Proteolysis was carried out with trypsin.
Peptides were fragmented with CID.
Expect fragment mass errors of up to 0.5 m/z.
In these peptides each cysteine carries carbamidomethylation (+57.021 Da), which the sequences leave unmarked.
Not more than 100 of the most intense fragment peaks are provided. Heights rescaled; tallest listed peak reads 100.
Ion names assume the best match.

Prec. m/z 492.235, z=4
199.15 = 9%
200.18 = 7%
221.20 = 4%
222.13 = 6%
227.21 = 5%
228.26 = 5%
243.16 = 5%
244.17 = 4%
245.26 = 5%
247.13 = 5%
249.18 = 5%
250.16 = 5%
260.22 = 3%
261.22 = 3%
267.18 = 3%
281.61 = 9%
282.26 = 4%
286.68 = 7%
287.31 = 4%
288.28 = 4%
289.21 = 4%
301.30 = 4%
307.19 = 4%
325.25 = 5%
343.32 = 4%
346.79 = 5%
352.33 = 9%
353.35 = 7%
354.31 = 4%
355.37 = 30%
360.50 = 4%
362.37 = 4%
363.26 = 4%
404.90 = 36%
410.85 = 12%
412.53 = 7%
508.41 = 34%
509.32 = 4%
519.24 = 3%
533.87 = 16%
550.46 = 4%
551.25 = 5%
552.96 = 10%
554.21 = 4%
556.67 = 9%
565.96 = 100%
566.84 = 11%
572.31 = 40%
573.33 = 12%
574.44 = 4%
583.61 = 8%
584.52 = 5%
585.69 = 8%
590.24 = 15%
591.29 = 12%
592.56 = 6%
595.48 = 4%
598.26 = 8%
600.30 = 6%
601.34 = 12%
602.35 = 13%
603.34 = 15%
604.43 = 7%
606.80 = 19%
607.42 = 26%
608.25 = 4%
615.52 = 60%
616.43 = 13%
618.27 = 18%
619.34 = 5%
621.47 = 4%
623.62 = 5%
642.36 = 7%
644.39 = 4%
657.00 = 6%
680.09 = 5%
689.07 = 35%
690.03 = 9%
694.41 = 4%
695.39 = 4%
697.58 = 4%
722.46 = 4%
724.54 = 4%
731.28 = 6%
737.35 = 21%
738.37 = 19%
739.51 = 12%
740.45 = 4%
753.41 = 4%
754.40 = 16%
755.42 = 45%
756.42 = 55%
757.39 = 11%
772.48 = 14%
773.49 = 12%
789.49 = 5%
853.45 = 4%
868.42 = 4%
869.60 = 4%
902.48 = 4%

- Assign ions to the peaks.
  731.28 y7+, 868.42 y8+ +H, 508.41 y9++ +M[+15.9949], 565.96 y10++ +D, 615.52 y11++ +V, 410.85 y11+++, 689.07 y12++ +F, 552.96 y15+++ +HAA, 519.24 b4+, 590.24 b5+ +A, 737.35 b6+ +F, 572.31 b5-H2O+, 618.27 y6+ or b10++, 573.33 b5-H2O+ M+1

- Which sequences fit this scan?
  FYHAAFVDM[+15.9949]HLEPGSTK
Probability correct: 0.99
Other possibilities: n/a